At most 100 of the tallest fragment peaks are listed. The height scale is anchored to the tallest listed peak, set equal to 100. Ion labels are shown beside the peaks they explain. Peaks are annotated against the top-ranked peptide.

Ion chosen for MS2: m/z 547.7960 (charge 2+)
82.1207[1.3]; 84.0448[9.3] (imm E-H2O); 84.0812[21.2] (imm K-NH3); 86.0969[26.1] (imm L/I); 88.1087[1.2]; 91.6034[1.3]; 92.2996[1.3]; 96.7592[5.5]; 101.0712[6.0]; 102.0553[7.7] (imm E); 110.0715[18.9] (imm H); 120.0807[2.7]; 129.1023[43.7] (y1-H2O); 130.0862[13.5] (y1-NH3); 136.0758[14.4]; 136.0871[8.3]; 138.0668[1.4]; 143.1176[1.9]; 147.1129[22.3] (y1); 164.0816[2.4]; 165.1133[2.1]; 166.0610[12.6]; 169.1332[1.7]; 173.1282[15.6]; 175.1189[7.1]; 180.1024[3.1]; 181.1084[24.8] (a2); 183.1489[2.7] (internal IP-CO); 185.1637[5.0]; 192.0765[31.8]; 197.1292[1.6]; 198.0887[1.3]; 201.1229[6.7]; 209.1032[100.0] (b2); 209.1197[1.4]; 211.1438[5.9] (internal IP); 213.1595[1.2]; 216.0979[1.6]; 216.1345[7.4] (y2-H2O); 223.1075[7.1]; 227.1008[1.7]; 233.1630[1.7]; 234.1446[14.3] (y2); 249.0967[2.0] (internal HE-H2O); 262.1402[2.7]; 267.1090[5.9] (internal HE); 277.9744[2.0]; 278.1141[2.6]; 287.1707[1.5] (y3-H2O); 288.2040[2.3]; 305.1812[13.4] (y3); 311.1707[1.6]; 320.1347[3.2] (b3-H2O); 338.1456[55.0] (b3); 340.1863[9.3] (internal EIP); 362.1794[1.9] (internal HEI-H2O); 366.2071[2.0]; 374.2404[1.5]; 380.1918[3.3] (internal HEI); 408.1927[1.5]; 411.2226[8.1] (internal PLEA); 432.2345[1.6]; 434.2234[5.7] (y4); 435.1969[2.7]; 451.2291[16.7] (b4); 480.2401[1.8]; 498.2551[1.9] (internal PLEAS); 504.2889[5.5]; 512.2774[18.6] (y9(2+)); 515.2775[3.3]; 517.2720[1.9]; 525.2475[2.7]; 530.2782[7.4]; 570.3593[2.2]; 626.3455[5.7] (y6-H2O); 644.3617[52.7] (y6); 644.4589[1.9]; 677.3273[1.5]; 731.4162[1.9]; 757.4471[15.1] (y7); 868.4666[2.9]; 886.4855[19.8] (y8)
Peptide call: AHEIPLEASK, 99%
PTMs: none | Calculated monoisotopic mass: 1093.5768 Da | Bond coverage: 8 of 9 | Observed mass: 1093.577 Da | Stretches of unproven order: P5-L6

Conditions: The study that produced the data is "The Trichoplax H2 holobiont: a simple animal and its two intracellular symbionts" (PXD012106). Derived from Trichoplax sp. H2. The protease here was trypsin. The fragmentation method was HCD, and the measurements were made on Q Exactive.